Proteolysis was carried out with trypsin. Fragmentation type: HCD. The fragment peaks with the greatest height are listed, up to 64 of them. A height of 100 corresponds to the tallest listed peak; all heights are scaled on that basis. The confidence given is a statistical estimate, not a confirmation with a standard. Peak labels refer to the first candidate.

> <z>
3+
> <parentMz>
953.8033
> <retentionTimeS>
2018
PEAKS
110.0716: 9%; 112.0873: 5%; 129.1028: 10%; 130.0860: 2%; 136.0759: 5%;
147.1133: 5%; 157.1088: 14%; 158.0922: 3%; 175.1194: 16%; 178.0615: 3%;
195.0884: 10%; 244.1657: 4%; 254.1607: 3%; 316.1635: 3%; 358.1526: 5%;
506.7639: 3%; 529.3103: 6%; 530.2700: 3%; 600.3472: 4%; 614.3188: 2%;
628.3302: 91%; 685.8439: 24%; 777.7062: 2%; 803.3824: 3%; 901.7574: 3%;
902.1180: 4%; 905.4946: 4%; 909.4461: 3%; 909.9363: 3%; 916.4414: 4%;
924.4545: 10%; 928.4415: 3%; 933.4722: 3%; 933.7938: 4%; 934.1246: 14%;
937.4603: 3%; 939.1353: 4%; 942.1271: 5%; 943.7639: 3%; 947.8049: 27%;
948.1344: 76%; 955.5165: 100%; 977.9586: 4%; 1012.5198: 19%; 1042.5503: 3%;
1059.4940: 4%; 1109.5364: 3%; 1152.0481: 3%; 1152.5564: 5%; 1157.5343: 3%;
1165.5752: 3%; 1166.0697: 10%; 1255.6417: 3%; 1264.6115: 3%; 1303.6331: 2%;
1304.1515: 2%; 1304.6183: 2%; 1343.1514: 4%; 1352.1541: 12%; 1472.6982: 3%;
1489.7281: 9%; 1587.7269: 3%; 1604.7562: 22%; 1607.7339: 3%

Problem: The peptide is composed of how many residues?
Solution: It has 25 residues.

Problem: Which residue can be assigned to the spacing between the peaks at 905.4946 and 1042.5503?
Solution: The peaks are 137.0557 apart, matching histidine (H) with residue mass 137.0589.

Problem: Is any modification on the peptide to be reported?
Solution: Nope.

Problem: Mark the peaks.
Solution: 110.0716 imm(H), 112.0873 imm(R-NH3), 136.0759 imm(Y), 157.1088 y1-H2O, 158.0922 y1-NH3, 175.1194 y1, 195.0884 HG internal, 254.1607 b2, 316.1635 y3-NH3, 358.1526 YHG internal, 506.7639 y10++, 529.3103 y5, 530.2700 b4, 600.3472 y6, 614.3188 b10++, 628.3302 y12++, 685.8439 y13++, 905.4946 b7, 924.4545 b15++, 947.8049 precursor-H2O+++, 948.1344 precursor-NH3+++, 977.9586 y18++, 1012.5198 y10, 1042.5503 b8, 1059.4940 y19++, 1157.5343 b20-NH3++, 1165.5752 y21++, 1255.6417 y12, 1303.6331 y23++, 1343.1514 b24++, 1352.1541 y24++, 1472.6982 b12-NH3, 1489.7281 b12, 1587.7269 b13-NH3, 1604.7562 b13

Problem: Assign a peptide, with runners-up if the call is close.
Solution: RPFELVYHGQFDDSRPSNNAPVTGR (confident)

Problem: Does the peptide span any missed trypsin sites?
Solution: Zero missed sites.

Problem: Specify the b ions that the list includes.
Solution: b2, b4, b7, b8, b10, b12, b13, b15 and b24.